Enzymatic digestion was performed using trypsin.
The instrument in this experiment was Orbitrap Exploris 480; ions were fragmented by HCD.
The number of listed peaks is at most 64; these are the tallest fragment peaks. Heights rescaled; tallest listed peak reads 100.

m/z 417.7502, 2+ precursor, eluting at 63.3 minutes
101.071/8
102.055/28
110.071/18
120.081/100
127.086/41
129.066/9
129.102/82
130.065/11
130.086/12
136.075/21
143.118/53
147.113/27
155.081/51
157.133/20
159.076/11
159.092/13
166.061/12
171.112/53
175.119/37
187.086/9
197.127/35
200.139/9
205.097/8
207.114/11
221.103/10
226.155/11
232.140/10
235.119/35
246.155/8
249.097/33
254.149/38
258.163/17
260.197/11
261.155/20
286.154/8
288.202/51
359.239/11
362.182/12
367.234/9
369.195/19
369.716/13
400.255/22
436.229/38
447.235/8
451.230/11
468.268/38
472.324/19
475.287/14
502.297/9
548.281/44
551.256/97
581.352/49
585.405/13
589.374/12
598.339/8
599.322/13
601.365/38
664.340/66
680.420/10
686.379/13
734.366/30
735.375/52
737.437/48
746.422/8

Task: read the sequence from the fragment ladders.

At charge 2+, a precursor m/z of 417.7502 gives a neutral mass of 833.486 Da.

In the y series, reading runs from the C-terminus and begins at water plus a proton (19.018):
y1 175.119: +156.101 = R
y2 232.140: +57.021 = G
y3 369.195: +137.055 = H
y4 468.268: +99.073 = V
y5 581.352: +113.084 = L/I
y6 680.420: +99.068 = V
y7 737.437: +57.017 = G
How far from the last y ion to MH+? 97.06 = P

b series (read from the N-terminus; start 1.007, a proton):
b2 155.081: +154.074 = possibly G + P (order not shown)
b3 254.149: +99.068 = V
b4 367.234: +113.085 = L/I

Answer: the peptide is PGVIVHGR, with calculated mass 833.487 Da. The mass differences alone cannot distinguish L from I.

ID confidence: 99%
Identified fragments:
imm. H: 110.07
a2: 127.09
b2: 155.08
y1: 175.12
a3: 226.16
y2: 232.14
b3: 254.15
b4: 367.23
y3: 369.20
y4: 468.27
y5: 581.35
y6: 680.42
y7: 737.44